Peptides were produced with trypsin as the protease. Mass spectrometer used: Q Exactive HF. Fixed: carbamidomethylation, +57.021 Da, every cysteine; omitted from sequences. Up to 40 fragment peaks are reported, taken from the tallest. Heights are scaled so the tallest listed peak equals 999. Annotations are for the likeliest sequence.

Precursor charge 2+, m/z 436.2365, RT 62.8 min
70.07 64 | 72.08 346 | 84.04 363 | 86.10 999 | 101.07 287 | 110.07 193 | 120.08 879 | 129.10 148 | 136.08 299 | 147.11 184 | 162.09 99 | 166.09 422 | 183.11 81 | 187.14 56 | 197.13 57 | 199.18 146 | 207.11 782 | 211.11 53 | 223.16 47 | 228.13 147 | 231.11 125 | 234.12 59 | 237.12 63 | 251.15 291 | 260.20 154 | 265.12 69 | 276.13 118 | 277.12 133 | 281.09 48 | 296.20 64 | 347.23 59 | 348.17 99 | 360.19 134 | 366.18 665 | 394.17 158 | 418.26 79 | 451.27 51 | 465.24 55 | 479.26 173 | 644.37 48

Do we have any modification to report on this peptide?
No, none to report.

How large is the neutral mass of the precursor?
The calculation (m/z − 1.00728) × 2 returns 870.458 Da.

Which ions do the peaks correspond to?
72.08: imm V
84.04: imm Q-NH3
86.10: imm L/I
101.07: imm Q
110.07: imm H
120.08: imm F
166.09: y1
223.16: a2
228.13: int. VQ
251.15: b2
276.13: y2-H2O
277.12: y2-NH3
348.17: b3-H2O
366.18: b3
451.27: a4
465.24: int. HDLV
479.26: b4

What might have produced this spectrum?
LHDLVQF
Reliability: 90%
Competing matches: none found

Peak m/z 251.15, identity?
m/z 251.15 represents b2, namely the first 2 residues (LH), charge 1+.